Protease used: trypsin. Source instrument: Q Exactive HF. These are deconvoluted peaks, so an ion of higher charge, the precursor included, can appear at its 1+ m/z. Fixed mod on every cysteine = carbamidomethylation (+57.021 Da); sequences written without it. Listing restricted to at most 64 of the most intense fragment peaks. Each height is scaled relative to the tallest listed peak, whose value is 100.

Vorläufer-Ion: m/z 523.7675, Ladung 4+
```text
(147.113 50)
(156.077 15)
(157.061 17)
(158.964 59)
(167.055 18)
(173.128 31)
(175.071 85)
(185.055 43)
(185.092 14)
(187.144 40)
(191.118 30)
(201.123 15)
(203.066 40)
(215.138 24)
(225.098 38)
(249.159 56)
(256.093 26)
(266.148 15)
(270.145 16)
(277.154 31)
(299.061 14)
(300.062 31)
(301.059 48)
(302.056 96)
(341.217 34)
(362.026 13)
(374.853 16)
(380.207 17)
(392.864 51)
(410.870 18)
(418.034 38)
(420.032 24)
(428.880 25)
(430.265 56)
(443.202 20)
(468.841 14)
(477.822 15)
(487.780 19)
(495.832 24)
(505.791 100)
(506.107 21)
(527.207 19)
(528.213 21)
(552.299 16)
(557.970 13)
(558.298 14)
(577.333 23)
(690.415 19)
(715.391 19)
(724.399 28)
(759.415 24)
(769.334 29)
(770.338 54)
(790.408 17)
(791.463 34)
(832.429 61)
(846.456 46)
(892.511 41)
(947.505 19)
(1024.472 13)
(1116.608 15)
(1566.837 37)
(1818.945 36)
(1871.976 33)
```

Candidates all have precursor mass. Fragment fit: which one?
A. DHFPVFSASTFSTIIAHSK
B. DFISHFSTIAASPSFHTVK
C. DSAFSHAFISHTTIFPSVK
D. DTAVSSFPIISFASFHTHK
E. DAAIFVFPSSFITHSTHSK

C; DSAFSHAFISHTTIFPSVK. The b and y ion matches total 1 for A, 1 for B, 11 for C, 1 for D and 1 for E.

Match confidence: confident, 99%
Labelled peaks: [(175.071, "a2"), (430.265, "y4"), (147.113, "y1"), (185.055, "b2-H2O"), (892.511, "y8"), (203.066, "b2"), (1566.837, "y14-H2O"), (1818.945, "y16"), (791.463, "y7"), (1871.976, "y17-H2O"), (724.399, "y13 2+"), (256.093, "b3-H2O"), (577.333, "y5"), (443.202, "int(AFSH)"), (715.391, "y13-H2O 2+"), (690.415, "y6"), (1116.608, "y10"), (557.970, "y15 3+")]